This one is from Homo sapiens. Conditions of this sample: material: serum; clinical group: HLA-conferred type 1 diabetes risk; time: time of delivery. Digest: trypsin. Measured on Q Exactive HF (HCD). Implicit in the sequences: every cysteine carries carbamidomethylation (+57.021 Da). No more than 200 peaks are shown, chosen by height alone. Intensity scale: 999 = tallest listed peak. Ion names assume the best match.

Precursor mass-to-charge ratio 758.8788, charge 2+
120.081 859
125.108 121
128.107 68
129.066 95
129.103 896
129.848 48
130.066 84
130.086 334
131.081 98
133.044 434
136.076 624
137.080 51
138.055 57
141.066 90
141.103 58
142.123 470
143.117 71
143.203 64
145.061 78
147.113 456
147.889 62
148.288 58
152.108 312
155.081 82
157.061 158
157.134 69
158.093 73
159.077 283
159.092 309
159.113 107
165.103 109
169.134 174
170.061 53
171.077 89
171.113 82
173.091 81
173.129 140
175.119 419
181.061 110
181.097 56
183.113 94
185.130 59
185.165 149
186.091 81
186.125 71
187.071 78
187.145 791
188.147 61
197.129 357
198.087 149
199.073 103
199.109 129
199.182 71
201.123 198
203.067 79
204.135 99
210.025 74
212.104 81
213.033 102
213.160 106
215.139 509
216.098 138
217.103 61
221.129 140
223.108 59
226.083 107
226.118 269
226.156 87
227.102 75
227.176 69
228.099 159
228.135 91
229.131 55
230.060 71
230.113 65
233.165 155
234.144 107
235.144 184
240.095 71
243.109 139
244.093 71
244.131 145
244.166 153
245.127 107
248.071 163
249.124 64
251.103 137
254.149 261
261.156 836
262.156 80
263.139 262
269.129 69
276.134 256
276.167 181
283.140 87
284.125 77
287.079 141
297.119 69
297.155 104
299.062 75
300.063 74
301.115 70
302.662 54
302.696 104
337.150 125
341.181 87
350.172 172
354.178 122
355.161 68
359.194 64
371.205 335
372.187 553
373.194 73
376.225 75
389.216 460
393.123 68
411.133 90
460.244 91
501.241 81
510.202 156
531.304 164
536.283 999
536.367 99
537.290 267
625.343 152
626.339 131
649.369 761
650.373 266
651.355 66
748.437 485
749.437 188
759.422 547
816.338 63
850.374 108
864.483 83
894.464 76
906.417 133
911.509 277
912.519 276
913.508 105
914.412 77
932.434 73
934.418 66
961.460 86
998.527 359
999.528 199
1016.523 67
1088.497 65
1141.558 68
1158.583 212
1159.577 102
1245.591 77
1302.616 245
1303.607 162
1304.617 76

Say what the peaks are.
- 147.113: y1
- 261.156: y2
- 389.216: y3
- 536.283: y4
- 649.369: y5
- 748.437: y6
- 911.509: y7
- 998.527: y8
- 1245.591: y10
- 1302.616: y11
- 215.139: b2
- 359.194: b4
- 129.103: y1-H2O
- 130.086: y1-NH3
- 244.131: y2-NH3
- 371.205: y3-H2O
- 372.187: y3-NH3
- 197.129: b2-H2O
- 254.149: b3-H2O
- 341.181: b4-H2O
- 850.374: b8-H2O
- 187.145: a2
- 244.166: a3
- 131.081: int. TG-CO
- 141.066: int. TG-H2O
- 145.061: int. GS
- 159.077: int. TG
- 185.165: int. VL-CO
- 213.160: int. VL
- 223.108: int. SY-CO
- 230.060: int. SC-H2O
- 235.144: int. YV-CO
- 243.109: int. QN
- 248.071: int. SC
- 251.103: int. SY
- 263.139: int. YV
- 276.134: int. FQ
- 350.172: int. SYV
- 376.225: int. YVL
- 393.123: int. CSY-H2O
- 411.133: int. CSY
- 510.202: int. CSYV
- 120.081: imm(F)
- 133.044: imm(C(cam))
- 136.076: imm(Y)
- 137.080: imm(Y) 13C
- 188.147: a2 13C
- 373.194: y3-NH3 13C
- 537.290: y4 13C
- 650.373: y5 13C
- 749.437: y6 13C
- 912.519: y7 13C
- 999.528: y8 13C

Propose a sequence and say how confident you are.
* LTGSCSYVLFQNK (firm)

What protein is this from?
von Willebrand factor (VWF, P04275), residues 1968 to 1980.

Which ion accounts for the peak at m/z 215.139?
That peak, m/z 215.139, is b2: the first 2 residues (LT), charge 1+.